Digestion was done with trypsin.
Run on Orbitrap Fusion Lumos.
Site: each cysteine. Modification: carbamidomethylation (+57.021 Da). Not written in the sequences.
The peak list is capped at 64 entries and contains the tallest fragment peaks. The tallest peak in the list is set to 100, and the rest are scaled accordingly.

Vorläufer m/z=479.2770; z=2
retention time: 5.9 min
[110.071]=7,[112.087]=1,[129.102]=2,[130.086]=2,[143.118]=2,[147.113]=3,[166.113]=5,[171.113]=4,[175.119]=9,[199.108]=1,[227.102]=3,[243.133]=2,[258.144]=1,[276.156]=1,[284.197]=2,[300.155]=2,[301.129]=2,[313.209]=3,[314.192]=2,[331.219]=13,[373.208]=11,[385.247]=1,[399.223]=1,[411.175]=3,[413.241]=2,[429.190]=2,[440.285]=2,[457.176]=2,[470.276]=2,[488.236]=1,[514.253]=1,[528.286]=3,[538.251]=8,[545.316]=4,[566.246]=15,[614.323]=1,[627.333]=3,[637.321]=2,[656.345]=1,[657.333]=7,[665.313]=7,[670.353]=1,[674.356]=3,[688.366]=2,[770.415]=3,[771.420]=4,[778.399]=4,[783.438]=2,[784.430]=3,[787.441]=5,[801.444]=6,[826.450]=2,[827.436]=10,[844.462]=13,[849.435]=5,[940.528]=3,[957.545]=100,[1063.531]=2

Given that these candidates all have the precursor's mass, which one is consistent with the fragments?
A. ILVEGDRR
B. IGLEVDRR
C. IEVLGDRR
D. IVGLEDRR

IGLEVDRR, option B. Matched ions (b and y): 5 for A, 11 for B, 6 for C and 7 for D.

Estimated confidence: 99%
What each peak is: 112.087 R-NH3 immonium | 143.118 a2 | 171.113 b2 | 175.119 y1 | 284.197 b3 | 300.155 int. GLE | 313.209 y2-H2O | 314.192 y2-NH3 | 331.219 y2 | 385.247 a4 | 399.223 int. GLEV | 413.241 b4 | 470.276 prec-H2O^2 | 528.286 y4-NH3 | 545.316 y4 | 627.333 b6 | 656.345 y5-H2O | 657.333 y5-NH3 | 674.356 y5 | 770.415 y6-NH3 | 783.438 b7 | 787.441 y6 | 826.450 y7-H2O | 827.436 y7-NH3 | 844.462 y7 | 957.545 prec